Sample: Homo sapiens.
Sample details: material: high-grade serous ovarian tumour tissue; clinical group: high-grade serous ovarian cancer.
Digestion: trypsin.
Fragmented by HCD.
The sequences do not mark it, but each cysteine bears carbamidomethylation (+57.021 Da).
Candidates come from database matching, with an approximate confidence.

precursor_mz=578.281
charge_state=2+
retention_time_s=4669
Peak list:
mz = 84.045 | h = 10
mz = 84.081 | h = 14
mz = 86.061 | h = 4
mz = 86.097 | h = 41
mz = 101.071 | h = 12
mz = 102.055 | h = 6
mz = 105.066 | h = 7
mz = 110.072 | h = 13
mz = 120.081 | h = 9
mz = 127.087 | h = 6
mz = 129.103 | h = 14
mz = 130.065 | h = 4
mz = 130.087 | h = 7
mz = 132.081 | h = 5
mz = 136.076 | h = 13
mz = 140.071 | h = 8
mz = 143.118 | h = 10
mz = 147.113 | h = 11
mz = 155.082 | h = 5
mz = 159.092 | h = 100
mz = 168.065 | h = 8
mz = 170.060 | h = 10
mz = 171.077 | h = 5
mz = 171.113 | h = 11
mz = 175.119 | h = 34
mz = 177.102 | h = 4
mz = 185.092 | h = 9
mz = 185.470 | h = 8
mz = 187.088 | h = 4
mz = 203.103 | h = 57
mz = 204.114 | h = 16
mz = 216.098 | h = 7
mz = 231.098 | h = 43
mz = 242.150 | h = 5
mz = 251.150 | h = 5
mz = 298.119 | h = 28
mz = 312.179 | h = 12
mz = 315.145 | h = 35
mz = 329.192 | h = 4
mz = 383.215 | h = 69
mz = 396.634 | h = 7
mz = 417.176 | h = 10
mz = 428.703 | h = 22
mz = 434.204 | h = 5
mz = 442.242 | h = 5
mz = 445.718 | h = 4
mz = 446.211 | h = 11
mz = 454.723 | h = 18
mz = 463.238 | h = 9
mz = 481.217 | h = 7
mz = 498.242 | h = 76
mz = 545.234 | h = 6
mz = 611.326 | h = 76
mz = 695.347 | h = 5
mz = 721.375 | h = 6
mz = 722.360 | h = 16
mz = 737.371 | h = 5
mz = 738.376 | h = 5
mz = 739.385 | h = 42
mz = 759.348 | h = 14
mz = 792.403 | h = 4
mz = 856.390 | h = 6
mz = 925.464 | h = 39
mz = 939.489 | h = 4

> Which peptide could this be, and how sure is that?
* TEWQLN(+0.98)AHR, 0.99

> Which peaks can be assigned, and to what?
{"y1 +R": 175.12, "y2 +H": 312.18, "y3 +A": 383.22, "y4 +N(+0.98)": 498.24, "y5 +L": 611.33, "y6 +Q": 739.39, "y7 +W": 925.46, "y7++": 463.24, "b2 +TE": 231.10, "b3 +W": 417.18, "b4 +Q": 545.23, "y4-NH3": 481.22, "y6-NH3": 722.36, "y7-NH3++": 454.72, "a2": 203.10, "internal-QL": 242.15, "internal-WQ": 315.15, "E-H2O immonium": 84.05, "L/I immonium": 86.10, "Q immonium": 101.07, "E immonium": 102.06, "H immonium": 110.07, "W immonium": 159.09}